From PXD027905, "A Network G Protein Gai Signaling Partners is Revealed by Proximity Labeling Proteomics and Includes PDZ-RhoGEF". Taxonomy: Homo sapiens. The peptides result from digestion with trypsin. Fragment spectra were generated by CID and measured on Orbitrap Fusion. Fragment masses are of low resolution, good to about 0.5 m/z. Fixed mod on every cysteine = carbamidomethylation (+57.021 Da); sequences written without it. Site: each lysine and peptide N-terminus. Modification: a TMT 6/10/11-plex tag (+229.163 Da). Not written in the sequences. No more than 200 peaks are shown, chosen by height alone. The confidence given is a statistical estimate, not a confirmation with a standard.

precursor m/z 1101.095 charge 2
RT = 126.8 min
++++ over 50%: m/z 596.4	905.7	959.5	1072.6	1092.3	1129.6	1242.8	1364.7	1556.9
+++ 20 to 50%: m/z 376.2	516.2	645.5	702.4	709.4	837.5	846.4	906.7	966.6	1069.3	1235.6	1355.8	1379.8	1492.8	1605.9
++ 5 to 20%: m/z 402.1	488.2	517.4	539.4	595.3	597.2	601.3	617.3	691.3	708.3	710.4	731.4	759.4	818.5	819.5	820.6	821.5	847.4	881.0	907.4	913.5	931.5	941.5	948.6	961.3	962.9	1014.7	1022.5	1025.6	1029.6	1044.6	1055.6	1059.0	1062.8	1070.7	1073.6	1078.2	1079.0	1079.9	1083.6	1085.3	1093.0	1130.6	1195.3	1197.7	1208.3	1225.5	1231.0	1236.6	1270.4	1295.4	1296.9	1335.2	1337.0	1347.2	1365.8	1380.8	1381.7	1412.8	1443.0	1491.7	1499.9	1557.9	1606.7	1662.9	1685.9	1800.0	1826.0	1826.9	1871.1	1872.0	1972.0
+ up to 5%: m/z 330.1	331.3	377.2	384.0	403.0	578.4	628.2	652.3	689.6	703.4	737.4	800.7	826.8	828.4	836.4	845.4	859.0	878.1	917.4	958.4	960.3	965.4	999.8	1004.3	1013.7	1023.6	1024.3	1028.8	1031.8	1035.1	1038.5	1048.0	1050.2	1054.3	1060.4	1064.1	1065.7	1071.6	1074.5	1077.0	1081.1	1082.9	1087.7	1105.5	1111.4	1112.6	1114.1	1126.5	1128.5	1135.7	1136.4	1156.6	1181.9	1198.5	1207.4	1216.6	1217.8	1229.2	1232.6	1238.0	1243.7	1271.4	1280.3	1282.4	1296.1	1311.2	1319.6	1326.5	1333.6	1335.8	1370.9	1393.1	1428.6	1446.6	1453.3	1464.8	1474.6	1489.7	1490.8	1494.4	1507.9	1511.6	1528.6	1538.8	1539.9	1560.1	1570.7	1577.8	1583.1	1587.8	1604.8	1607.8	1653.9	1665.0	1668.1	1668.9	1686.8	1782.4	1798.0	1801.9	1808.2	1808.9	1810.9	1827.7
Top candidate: TANEGGSLLYEQLGYK
Conf.: 99%
Chemical formula: C93[13C]8H159N21[15N]2O31; Intensity explained: 61%; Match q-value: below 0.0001; Protein's organism: Homo sapiens; Measured neutral mass: 2200.175 Da; Order not shown by the fragments: none
Peak assignments:
y1	376.2
y2	539.4
y3	596.4
y4	709.4
y5	837.5
y6	966.6
y7	1129.6
y8	1242.8
y9	1355.8
y10	1443.0
y11	1499.9
y12	1556.9
y13	1685.9
y14	1800.0
y15	1871.1
b1	331.3
b3	516.2
b4	645.5
b5	702.4
b6	759.4
b7	846.4
b8	959.5
b9	1072.6
b10	1235.6
b11	1364.7
b12	1492.8
b13	1605.9
b14	1662.9
b15	1826.0
y5-H2O	819.5
y6-H2O	948.6
y12-H2O	1538.8
y13-NH3	1668.9
b7-H2O	828.4
b8-H2O	941.5
b9-NH3	1055.6
b13-H2O	1587.8
a3	488.2
a6	731.4
a7	818.5
a8	931.5
a9	1044.6
a12	1464.8
a15	1798.0
precursor-H2O++	1092.3
y1 13C	377.2
b3 13C	517.4
b5 13C	703.4
y4 13C	710.4
b7 13C	847.4
b8 13C	960.3
b9 13C	1073.6
y7 13C	1130.6
b10 13C	1236.6
y8 13C	1243.7
b11 13C	1365.8
y12 13C	1557.9
b13 13C	1606.7
y13 13C	1686.8
b15 13C	1826.9
y15 13C	1872.0